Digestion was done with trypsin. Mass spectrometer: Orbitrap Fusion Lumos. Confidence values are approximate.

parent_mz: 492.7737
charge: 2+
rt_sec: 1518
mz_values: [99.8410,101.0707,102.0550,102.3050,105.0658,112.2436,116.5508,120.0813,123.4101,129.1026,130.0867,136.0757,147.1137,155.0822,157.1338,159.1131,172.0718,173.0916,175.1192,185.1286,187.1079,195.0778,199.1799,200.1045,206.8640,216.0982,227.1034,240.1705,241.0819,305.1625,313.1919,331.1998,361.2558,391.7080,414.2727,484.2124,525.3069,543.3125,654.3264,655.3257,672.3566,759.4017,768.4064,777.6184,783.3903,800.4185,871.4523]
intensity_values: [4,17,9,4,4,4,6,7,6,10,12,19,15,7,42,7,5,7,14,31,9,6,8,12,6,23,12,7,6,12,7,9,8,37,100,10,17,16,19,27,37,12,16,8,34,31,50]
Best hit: LAQEEPGIK
Match confidence: high, 99%
Modifications: none; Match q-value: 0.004; Neutral mass: 983.533 Da; Specificity: one end was not made by the enzyme; Order taken from the database: P6-I8
Fragment annotation:
- y4, 414.2727
- y8, 871.4523
- a2, 157.1338
- y6, 672.3566
- y7-H2O 2+, 391.7080
- y7-NH3, 783.3903
- y7, 800.4185
- b2, 185.1286
- y6-NH3, 655.3257
- imm(Q), 101.0707
- y5-H2O, 525.3069
- y5, 543.3125
- y1, 147.1137
- y1-NH3, 130.0867
- int(AQ), 200.1045
- int(EP), 227.1034
- y1-H2O, 129.1026
- imm(E), 102.0550
- int(PG), 155.0822
- b3, 313.1919